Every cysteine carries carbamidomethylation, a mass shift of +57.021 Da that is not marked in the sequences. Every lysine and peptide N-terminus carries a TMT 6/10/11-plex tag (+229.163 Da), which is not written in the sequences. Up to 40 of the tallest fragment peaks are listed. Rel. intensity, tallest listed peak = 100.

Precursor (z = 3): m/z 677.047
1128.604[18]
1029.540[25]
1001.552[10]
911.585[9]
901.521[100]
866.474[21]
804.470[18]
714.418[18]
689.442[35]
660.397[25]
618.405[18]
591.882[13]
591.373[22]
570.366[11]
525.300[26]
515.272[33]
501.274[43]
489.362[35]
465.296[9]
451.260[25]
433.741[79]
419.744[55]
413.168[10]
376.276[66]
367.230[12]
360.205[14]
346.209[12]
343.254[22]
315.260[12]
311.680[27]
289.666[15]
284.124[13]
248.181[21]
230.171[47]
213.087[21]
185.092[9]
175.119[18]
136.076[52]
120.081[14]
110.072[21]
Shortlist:
1) HTGPPFYVPDAELK, almost certain, 99%
Mods: only the fixed ones | Molecular formula: C90[13C]8H147N19[15N]2O25 | Monoisotopic mass: 2028.1086 Da | Matched intensity: 70% | Cleavages seen: 12 of 13 | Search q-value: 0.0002 | Order taken from the database: T2-G3
Peak labels: 110.072 (imm H), 120.081 (imm F), 136.076 (imm Y), 185.092 (internal-PD-CO), 213.087 (internal-PD), 230.171 (cleaved tag), 284.124 (internal-PDA), 311.680 (b4^2), 360.205 (b5^2), 367.230 (b1), 376.276 (y1), 413.168 (internal-PDAE), 433.741 (b6^2), 451.260 (y6^2), 489.362 (y2), 515.272 (b7^2), 525.300 (b3), 618.405 (y3), 689.442 (y4), 804.470 (y5), 866.474 (b6), 901.521 (y6), 1029.540 (b7), 1128.604 (b8)

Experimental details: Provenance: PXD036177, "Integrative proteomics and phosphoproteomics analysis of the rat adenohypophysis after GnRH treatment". The specimen is from Rattus norvegicus. Sample details: material: adenohypophysis; multiplexed conditions: negative control and GnRH (gonadorelin) treated. enzyme=trypsin. Instrument: Q Exactive HF; fragmentation: HCD.